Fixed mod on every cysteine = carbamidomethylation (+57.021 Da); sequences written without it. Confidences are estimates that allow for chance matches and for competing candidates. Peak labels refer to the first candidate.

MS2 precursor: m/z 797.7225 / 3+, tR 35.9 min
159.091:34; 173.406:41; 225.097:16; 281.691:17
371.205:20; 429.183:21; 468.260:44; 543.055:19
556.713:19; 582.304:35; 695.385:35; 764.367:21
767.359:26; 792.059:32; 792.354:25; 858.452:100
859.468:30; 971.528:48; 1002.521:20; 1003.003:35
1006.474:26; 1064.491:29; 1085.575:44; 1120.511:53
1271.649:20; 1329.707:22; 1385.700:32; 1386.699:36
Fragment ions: 371.205 [y3+], 468.260 [y4+], 582.304 [y5+], 695.385 [y6+], 858.452 [y7+], 971.528 [y8+], 1085.575 [y9+], 1271.649 [y10+], 1385.700 [y12+], 1002.521 [y18++], 225.097 [b2+], 1006.474 [b9+], 1120.511 [b11+], 767.359 [b14++], 792.059 [parent-NH3+++], 159.091 [immonium W], 1386.699 [y12+ iso1]
Sequence: HSYPGYSTIGGWNLYINPHSK
Match confidence: 0.99
Molecular formula: C111H155N29O31
Monoisotopic mass: 2390.1444 Da
Intensity explained: 69%
From protein: Putative ABC transporter-binding protein (FEAC_27220, A0A0D8FQH5)
Species: Ferrimicrobium acidiphilum
Peptide ends: one end was not made by the enzyme

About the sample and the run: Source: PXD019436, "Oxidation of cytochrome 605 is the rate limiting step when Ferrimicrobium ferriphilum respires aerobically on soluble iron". The sample comes from Ferrimicrobium acidiphilum DSM 19497. Sample details: strain: DSM 19497; material: cells. For digestion, trypsin was used. Fragment spectra were generated by HCD and measured on Orbitrap Fusion.